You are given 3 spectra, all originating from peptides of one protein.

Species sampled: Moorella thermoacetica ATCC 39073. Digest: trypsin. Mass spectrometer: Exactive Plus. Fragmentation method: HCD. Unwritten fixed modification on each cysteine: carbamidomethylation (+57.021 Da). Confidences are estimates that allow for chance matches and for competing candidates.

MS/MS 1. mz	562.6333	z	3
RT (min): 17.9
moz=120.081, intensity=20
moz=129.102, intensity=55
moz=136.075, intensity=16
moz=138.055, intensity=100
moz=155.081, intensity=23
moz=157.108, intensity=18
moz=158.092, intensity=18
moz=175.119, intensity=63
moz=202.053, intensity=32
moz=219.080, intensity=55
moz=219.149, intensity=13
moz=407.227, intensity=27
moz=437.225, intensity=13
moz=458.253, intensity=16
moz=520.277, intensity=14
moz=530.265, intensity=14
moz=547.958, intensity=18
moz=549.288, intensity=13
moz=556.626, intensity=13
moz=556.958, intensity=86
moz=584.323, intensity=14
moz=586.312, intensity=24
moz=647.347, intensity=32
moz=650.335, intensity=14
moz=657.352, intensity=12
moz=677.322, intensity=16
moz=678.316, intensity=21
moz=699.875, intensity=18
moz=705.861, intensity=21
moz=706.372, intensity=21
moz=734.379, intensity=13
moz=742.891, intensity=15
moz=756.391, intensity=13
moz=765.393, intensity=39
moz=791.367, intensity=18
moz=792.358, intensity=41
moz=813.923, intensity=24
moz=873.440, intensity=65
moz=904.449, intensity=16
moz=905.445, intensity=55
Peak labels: 175.119: y1, 647.347: y6, 873.440: y8, 437.225: y8²⁺, 650.335: y12²⁺, 699.875: y13²⁺, 765.393: y14²⁺, 458.253: b4, 586.312: b5, 657.352: b6, 407.227: b7²⁺, 520.277: b9²⁺, 705.861: b13²⁺, 756.391: b14²⁺, 157.108: y1-H2O, 158.092: y1-NH3, 556.626: parent-H2O³⁺, 556.958: parent-NH3³⁺
Likeliest peptide: RMVAQARPEGVTNTR, probability 99%

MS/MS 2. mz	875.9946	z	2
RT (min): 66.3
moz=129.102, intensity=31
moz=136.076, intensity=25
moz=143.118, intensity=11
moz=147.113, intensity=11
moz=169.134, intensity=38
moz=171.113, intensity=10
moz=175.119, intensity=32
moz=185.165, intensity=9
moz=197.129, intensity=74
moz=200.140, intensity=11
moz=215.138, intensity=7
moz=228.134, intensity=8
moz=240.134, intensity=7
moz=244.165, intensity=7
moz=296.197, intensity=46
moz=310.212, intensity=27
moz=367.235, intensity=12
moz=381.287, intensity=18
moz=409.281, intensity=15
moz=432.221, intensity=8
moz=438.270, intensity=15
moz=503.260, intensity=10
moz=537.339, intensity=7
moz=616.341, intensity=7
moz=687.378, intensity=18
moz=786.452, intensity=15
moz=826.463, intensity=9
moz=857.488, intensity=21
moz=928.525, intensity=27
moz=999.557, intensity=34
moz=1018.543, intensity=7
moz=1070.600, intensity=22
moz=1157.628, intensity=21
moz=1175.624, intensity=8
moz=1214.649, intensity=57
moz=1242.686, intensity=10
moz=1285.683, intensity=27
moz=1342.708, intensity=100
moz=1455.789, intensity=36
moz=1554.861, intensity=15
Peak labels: 175.119: y1, 432.221: y4, 503.260: y5, 616.341: y6, 687.378: y7, 786.452: y8, 857.488: y9, 928.525: y10, 999.557: y11, 1070.600: y12, 1157.628: y13, 1214.649: y14, 1285.683: y15, 1342.708: y16, 1455.789: y17, 1554.861: y18, 826.463: y19²⁺, 197.129: b2, 296.197: b3, 409.281: b4, 537.339: b6, 169.134: a2, 381.287: a4, 143.118: int IG-CO, 171.113: int IG, 310.212: int PVI, 367.235: int PVIG, 438.270: int PVIGA
Likeliest peptide: VPVIGAGSAAAAVALAAGER, probability 99%

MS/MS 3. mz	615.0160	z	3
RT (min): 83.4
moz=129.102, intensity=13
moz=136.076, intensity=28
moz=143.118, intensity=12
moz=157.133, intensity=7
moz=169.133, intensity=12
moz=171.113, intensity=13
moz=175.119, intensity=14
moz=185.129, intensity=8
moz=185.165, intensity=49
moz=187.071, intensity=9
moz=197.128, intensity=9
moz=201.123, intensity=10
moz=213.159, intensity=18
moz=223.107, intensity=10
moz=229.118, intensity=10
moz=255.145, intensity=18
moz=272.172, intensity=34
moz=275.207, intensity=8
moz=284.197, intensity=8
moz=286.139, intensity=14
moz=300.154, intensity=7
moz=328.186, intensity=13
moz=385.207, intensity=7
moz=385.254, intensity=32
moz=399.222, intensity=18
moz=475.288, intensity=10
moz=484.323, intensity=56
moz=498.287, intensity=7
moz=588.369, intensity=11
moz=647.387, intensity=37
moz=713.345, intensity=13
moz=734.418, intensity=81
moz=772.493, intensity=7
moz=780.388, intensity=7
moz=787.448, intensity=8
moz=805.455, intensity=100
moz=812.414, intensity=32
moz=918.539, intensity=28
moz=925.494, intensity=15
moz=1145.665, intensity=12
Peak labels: 175.119: y1, 272.172: y2, 385.254: y3, 484.323: y4, 647.387: y5, 734.418: y6, 805.455: y7, 918.539: y8, 1145.665: y11, 213.159: b2, 328.186: b3, 399.222: b4, 498.287: b5, 812.414: b9, 925.494: b10, 255.145: y2-NH3, 787.448: y7-H2O, 185.165: a2, 143.118: int AV-CO, 157.133: int IA-CO, 171.113: int AV, 185.129: int IA, 187.071: int DA, 201.123: int ID-CO, 229.118: int ID, 284.197: int GLI, 286.139: int DAV, 300.154: int IDA, 136.076: immonium Y
Likeliest peptide: VIDAVEAGGLIASYVLPR, probability 99%

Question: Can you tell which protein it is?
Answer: Asp/Glu racemase (Moth_0208, Q2RLZ6).

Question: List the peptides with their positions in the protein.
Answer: VPVIGAGSAAAAVALAAGER (90-109), RMVAQARPEGVTNTR (130-144), VIDAVEAGGLIASYVLPR (194-211).

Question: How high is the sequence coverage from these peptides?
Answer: Coverage 25% (53/211 residues).